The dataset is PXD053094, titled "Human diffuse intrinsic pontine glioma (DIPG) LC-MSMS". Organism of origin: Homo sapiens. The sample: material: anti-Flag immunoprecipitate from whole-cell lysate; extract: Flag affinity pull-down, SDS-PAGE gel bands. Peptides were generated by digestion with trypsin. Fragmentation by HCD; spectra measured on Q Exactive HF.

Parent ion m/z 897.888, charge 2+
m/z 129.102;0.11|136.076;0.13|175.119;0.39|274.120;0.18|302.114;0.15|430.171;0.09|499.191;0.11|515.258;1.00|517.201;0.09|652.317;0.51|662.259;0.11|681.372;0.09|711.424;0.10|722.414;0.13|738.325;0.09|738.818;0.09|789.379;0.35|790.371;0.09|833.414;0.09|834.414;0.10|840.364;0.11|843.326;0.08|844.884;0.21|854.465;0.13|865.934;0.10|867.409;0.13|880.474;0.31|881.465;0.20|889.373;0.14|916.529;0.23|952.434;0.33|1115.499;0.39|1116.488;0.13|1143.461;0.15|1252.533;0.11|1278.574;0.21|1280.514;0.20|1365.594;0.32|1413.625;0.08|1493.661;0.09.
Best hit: DWQSYYYHHPQDR - very strong, 99%
Molecular formula: C82H103N23O24
Theoretical neutral mass: 1793.7546 Da
Explained intensity: 69%
Source protein: Heterogeneous nuclear ribonucleoprotein U-like protein 2 (HNRNPUL2, Q1KMD3)
Position in protein: 721-733
Measured neutral mass: 1793.761 Da
Stretches of unproven order: P10-D12
Fragment annotation:
y1	175.119
y4	515.258
y5	652.317
y6	789.379
y7	952.434
y8	1115.499
y9	1278.574
y10	1365.594
y11	1493.661
y12^2	840.364
b2	302.114
b3	430.171
b4	517.201
b6	843.326
b8	1143.461
b9	1280.514
y11-H2O^2	738.325
y11-NH3^2	738.818
b4-H2O	499.191
b5-H2O	662.259
a2	274.120
p-NH3^2	889.373
Y immonium	136.076